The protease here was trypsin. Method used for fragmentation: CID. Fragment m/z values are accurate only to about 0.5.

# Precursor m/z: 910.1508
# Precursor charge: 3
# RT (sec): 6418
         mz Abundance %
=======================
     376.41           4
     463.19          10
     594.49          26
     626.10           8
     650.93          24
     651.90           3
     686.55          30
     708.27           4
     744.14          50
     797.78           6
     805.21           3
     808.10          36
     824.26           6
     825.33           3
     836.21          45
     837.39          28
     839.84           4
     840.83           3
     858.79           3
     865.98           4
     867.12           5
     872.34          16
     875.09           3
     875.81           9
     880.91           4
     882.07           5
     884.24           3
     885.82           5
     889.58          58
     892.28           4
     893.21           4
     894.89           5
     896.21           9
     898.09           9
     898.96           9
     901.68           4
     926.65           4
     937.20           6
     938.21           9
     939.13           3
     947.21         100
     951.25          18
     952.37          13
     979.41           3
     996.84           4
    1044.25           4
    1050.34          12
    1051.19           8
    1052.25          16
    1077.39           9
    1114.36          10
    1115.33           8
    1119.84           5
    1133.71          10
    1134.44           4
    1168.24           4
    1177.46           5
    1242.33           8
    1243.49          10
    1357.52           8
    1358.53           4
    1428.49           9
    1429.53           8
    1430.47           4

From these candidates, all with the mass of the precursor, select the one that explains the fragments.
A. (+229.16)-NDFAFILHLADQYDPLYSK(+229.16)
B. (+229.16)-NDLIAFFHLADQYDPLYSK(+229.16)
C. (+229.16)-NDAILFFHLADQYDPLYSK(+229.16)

A
Matched fragment ions of the b and y series: 24 for A, 21 for B and 21 for C.

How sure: secure, 99%
Assignments:
y2: 463.19
b8++: 594.49
y3: 626.10
b9++: 650.93
b10++: 686.55
b11++: 744.14
b12++: 808.10
b5: 824.26
b5 M+1: 825.33
y5: 836.21
y5 M+1: 837.39
y12++: 839.84
b13++: 889.58
y13++: 896.21
b6: 937.20
b14-NH3++ or b14-H2O++: 938.21
b14++: 947.21
y6: 951.25
y6 M+1: 952.37
b7: 1050.34
b7 M+1: 1051.19
b16++: 1052.25
y7: 1114.36
y7 M+1: 1115.33
b17++: 1133.71
y8: 1242.33
y9: 1357.52
y9 M+1: 1358.53
y10: 1428.49
y10 M+1: 1429.53